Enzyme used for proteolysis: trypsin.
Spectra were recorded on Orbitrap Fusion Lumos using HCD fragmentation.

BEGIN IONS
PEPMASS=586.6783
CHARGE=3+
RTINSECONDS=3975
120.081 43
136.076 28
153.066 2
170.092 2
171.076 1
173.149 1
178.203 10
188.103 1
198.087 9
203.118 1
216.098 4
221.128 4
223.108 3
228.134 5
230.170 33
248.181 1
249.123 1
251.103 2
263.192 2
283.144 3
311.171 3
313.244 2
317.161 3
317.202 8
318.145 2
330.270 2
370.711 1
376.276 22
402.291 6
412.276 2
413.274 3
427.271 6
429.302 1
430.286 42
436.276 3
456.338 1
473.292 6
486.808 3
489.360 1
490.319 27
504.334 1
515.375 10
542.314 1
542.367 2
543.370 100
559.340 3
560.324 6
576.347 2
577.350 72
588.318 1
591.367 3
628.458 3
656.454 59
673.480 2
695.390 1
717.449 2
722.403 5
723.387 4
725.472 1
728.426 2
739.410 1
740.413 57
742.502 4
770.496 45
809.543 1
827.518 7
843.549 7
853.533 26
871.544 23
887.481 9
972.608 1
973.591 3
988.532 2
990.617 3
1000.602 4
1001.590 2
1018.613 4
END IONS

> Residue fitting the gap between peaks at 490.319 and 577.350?
A gap of 87.031 fits serine (S), residue mass 87.032.

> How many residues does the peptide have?
The peptide has 11 residues.

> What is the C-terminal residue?
Lysine [K].

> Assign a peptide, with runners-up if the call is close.
(tmt)-SLIINTFYSNK(tmt)
Confidence: secure

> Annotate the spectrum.
543.370 (b3) | 577.350 (y3) | 656.454 (b4) | 740.413 (y4) | 770.496 (b5) | 120.081 (imm. F) | 430.286 (b2) | 230.170 (tag ion) | 136.076 (imm. Y) | 490.319 (y2) | 853.533 (b6-H2O) | 871.544 (b6) | 376.276 (y1) | 515.375 (a3) | 198.087 (int NT-H2O) | 887.481 (y5) | 317.202 (b1) | 843.549 (a6) | 473.292 (y2-NH3) | 402.291 (a2) | 560.324 (y3-NH3) | 722.403 (y4-H2O) | 228.134 (int IN) | 221.128 (int TF-CO) | 1000.602 (b7-H2O) | 1018.613 (b7) | 216.098 (int NT) | 723.387 (y4-NH3) | 742.502 (a5) | 559.340 (y3-H2O) | 628.458 (a4) | 990.617 (a7) | 223.108 (int YS-CO) | 412.276 (b2-H2O) | 988.532 (y6) | 251.103 (int YS) | 1001.590 (b7-NH3) | 249.123 (int TF) | 188.103 (int NT-CO) | 370.711 (y4++)